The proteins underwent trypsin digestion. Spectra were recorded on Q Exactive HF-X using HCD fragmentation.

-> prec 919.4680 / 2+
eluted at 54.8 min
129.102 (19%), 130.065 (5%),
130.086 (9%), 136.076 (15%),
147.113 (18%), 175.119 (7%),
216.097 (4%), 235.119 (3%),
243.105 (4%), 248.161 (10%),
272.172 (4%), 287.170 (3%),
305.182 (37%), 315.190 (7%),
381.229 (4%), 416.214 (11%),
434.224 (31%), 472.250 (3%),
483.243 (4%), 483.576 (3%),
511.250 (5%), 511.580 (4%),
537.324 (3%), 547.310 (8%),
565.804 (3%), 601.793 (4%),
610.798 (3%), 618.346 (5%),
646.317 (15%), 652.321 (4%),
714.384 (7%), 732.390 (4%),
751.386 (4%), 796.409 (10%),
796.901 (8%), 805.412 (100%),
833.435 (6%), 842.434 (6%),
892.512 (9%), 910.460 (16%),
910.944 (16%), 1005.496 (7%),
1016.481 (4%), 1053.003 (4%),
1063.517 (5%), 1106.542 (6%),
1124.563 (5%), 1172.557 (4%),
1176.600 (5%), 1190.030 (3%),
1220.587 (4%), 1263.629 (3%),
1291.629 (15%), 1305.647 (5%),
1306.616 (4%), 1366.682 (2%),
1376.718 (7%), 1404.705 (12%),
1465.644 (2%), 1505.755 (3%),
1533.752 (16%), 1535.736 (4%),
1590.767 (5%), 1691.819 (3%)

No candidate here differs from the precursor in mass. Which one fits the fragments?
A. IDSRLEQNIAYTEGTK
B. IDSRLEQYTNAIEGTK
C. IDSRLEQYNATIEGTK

Best fit: B
Match counts for b and y ions: 14 for A, 24 for B and 19 for C.

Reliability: 99%
Peak annotations:
| m/z | ion |
|---|---|
| 147.113 | y1 |
| 248.161 | y2 |
| 305.182 | y3 |
| 434.224 | y4 |
| 547.310 | y5 |
| 618.346 | y6 |
| 732.390 | y7 |
| 833.435 | y8 |
| 1124.563 | y10 |
| 1366.682 | y12 |
| 805.412 | y14^2 |
| 472.250 | b4 |
| 714.384 | b6 |
| 842.434 | b7 |
| 1005.496 | b8 |
| 1106.542 | b9 |
| 1220.587 | b10 |
| 610.798 | b10^2 |
| 1291.629 | b11 |
| 646.317 | b11^2 |
| 1404.705 | b12 |
| 1533.752 | b13 |
| 1590.767 | b14 |
| 1691.819 | b15 |
| 129.102 | y1-H2O |
| 130.086 | y1-NH3 |
| 287.170 | y3-H2O |
| 416.214 | y4-H2O |
| 1505.755 | y13-NH3 |
| 796.409 | y14-H2O^2 |
| 796.901 | y14-NH3^2 |
| 601.793 | b10-H2O^2 |
| 1263.629 | a11 |
| 1376.718 | a12 |
| 910.460 | p-H2O^2 |
| 910.944 | p-NH3^2 |
| 216.097 | int TN |
| 136.076 | Y immonium |